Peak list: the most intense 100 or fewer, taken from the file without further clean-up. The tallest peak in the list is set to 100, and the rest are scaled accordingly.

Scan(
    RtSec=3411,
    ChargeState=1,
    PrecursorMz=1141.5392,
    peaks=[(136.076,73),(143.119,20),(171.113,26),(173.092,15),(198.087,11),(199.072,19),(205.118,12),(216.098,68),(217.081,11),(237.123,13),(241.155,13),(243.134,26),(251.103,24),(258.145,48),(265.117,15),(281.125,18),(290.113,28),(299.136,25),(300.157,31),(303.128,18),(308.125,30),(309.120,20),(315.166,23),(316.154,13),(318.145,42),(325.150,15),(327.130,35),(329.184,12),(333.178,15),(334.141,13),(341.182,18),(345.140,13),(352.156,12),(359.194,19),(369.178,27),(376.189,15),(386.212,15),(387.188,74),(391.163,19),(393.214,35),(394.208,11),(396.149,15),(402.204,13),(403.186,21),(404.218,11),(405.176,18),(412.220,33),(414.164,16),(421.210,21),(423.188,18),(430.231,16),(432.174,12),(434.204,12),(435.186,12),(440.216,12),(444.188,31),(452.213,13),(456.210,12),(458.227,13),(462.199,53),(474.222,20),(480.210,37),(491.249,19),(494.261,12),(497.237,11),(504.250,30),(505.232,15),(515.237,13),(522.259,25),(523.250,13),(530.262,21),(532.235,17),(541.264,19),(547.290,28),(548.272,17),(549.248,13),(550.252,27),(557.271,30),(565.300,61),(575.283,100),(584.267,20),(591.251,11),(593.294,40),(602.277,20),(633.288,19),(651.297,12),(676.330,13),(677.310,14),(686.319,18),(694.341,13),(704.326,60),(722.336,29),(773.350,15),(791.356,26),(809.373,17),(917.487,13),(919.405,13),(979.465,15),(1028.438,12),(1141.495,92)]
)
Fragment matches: 575.283 is b6-H2O; 387.188 is internal SGLE; 136.076 is immonium Y; 565.300 is a6; 704.326 is b7-H2O; 462.199 is b5-H2O; 258.145 is internal SGL; 593.294 is b6; 480.210 is b5; 327.130 is internal ESQ-H2O; 300.157 is internal GLE; 308.125 is internal YSG; 722.336 is b7; 290.113 is internal YSG-H2O; 791.356 is b8-H2O; 315.166 is y3-H2O; 421.210 is internal YSGL; 303.128 is internal SQS; 423.188 is b4; 809.373 is b8; 173.092 is b2; 333.178 is y3; 345.140 is internal ESQ; 694.341 is a7; 452.213 is a5; 458.227 is internal LESQ; 549.248 is y5; 432.174 is internal ESQS; 205.118 is y2
Proposed peptide: ATYSGLESQSV (confidence 99%)
PTMs: none; Error: +1.8 ppm; Intensity explained: 40%; Protein's organism: Homo sapiens; Residues the ladder does not order: A1-T2, Y3-S4, S10-V11

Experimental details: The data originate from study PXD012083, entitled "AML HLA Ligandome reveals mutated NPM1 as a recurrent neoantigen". Taxon: Homo sapiens. Recorded for this sample: clinical group: acute myeloid leukemia; extract: HLA-bound peptides (immunoprecipitation). Proteolytic digestion was not part of the sample preparation. Fragmentation method: HCD.